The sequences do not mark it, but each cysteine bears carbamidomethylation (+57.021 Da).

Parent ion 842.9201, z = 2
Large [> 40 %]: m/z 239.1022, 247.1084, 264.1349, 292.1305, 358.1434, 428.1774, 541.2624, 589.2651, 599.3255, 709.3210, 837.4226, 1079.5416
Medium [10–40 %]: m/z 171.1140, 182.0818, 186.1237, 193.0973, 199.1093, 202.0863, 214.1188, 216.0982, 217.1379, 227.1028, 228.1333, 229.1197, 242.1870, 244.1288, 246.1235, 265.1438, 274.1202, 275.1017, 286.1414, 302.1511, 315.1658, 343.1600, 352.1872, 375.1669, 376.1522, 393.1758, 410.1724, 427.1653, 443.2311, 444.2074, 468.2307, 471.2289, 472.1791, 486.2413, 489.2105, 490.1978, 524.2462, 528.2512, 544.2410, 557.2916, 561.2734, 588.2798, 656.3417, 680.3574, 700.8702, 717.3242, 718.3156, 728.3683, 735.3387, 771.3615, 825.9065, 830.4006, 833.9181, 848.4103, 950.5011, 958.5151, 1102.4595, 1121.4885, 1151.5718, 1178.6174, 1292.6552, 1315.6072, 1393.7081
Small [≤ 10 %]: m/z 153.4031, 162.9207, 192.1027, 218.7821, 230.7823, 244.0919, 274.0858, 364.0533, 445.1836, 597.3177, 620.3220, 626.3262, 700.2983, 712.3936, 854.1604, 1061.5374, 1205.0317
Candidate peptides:
#1 QYTNVEIKPEMIGY (99%)
Chemical formula: C76H117N17O24S
Monoisotopic mass: 1683.8178 Da
Error: +4.6 ppm
Observed mass: 1683.826 Da
Specificity: one end was not made by the enzyme
Explained peaks: y1 at 182.08 | y2 at 239.10 | y3 at 352.19 | y6 at 709.32 | y7 at 837.42 | y8 at 950.50 | y9 at 1079.54 | y10 at 1178.62 | y11 at 1292.66 | y12 at 1393.71 | b2 at 292.13 | b3 at 393.18 | b6 at 735.34 | b7 at 848.41 | y9-H2O at 1061.54 | b2-H2O at 274.12 | b2-NH3 at 275.10 | b3-H2O at 375.17 | b3-NH3 at 376.15 | b4-H2O at 489.21 | b4-NH3 at 490.20 | b5-H2O at 588.28 | b5-NH3 at 589.27 | b6-H2O at 717.32 | b6-NH3 at 718.32 | b7-H2O at 830.40 | b8-H2O at 958.52 | a2 at 264.13 | p-H2O++ at 833.92 | internal-IG at 171.11 | internal-NV-CO at 186.12 | internal-PE-CO at 199.11 | internal-NV at 214.12 | internal-TN at 216.10 | internal-PE at 227.10 | internal-VE at 229.12 | internal-IK at 242.19 | internal-MIG at 302.15 | internal-TNV at 315.17 | internal-NVE at 343.16 | internal-PEM at 358.14 | internal-TNVE at 444.21 | internal-PEMI at 471.23 | internal-KPEM at 486.24 | internal-PEMIG at 528.25

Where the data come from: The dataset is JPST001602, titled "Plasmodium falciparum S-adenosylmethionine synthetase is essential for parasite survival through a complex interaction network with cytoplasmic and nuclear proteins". enzyme=trypsin. MS2 fragmentation method: HCD.